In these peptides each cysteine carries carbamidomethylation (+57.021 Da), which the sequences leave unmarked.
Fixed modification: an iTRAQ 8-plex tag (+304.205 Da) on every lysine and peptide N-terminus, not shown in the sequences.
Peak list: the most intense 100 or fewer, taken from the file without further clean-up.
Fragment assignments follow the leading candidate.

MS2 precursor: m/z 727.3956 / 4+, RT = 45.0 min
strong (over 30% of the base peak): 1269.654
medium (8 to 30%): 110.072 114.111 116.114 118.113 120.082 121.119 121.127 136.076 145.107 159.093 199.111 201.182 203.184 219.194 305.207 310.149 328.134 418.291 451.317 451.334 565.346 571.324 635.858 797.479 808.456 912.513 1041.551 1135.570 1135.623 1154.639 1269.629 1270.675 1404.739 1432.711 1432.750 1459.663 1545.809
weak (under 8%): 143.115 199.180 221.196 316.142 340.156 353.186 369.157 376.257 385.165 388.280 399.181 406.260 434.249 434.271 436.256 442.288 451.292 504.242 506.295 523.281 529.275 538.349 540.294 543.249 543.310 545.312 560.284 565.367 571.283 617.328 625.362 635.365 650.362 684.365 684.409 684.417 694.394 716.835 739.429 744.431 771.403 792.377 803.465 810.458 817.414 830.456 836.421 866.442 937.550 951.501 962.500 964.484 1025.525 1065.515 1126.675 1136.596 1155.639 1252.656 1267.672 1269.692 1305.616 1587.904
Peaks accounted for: y1 = 451.317, y2 = 565.367, y4 = 808.456, y7 = 1135.623, b1 = 434.249, b2 = 571.324, b3 = 684.409, b4 = 797.479, b5 = 912.513, b6 = 1041.551, b7 = 1154.639, b8 = 1269.654, b9 = 1432.711, b10 = 1545.809, y11-18^2 = 810.458, a1 = 406.260, a2 = 543.310, a9 = 1404.739, Imm-H = 110.072, Imm-Y = 136.076, Imm-W = 159.093, reporter = 114.111, reporter = 116.114, reporter = 118.113, reporter = 121.119, b7 iso1 = 1155.639
Match: EHLIDELDYILLPTEGWNK [0.99]
Modified residues: only the fixed ones; Molecular formula: C120[13C]14H208N30[15N]2O39; Calculated monoisotopic mass: 2905.5687 Da; Mass error: -5.3 ppm; Bond coverage: 14 of 18; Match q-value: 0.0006; Protein: Ubiquitin carboxyl-terminal hydrolase (USP15, A0ABI7XK19); Position in protein: 110-128; Neutral mass: 2905.553 Da; Residues the ladder does not order: P13-E15, G16-W17

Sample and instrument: This one is from Felis catus. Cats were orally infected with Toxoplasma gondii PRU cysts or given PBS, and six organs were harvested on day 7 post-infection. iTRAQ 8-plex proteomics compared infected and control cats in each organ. The proteins had been digested by trypsin. The measurements were made on TripleTOF 5600.